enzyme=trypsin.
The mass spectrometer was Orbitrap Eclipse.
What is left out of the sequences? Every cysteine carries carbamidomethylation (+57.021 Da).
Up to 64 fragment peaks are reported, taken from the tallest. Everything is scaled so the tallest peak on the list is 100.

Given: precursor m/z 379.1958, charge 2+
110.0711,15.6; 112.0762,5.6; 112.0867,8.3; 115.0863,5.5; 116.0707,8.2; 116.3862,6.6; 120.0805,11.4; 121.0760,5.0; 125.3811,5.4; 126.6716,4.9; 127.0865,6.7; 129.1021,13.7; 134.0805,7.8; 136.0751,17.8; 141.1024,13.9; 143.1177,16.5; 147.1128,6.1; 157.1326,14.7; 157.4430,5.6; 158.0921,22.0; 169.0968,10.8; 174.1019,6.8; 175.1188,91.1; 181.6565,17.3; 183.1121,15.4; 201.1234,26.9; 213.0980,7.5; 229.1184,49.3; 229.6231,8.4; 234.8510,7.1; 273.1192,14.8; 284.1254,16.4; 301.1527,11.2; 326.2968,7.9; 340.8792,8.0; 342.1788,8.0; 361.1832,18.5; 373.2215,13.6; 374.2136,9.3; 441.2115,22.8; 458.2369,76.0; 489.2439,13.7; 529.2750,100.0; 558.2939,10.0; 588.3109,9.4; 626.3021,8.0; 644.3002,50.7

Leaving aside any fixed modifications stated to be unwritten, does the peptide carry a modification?
None.

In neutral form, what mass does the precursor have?
With 1.00728 as the proton mass, (m/z − 1.00728) × 2 = 756.377 Da.

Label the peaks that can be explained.
imm(R-NH3) = 112.09, internal AP-CO = 141.10, y1-NH3 = 158.09, internal AP = 169.10, y1 = 175.12, a2 = 201.12, b2 = 229.12, y4++ = 229.62, y2-NH3 = 273.12, internal DAP = 284.13, y3 = 361.18, y4-NH3 = 441.21, y4 = 458.24, y5 = 529.28, y6 = 644.30

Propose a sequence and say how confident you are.
  IDAPADR, probability 0.99

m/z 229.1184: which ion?
You are looking at b2 at m/z 229.1184, which corresponds to the first 2 residues (ID), charge 1+.